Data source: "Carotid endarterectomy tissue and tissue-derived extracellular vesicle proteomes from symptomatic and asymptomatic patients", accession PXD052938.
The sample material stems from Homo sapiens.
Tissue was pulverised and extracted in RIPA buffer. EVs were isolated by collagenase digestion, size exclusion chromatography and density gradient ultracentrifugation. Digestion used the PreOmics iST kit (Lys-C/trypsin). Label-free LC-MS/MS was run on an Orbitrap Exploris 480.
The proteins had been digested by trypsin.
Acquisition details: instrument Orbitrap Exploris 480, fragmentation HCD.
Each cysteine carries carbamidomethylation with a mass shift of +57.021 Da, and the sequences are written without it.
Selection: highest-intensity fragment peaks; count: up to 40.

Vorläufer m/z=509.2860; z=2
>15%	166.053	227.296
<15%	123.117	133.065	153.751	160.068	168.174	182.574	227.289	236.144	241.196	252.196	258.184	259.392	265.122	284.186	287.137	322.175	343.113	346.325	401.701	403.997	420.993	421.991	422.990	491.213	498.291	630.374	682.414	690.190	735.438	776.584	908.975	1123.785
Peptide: SPVTLLAAVM(ox), fairly high
Formula: C45H80N10O14S; Share of listed intensity explained: 17%; Bonds covered: 4 of 9; Organism: Homo sapiens; Cleavage: one end was not made by the enzyme
Peak labels:
166.053,y1
265.122,y2
498.291,b5
682.414,b7
735.438,b8-18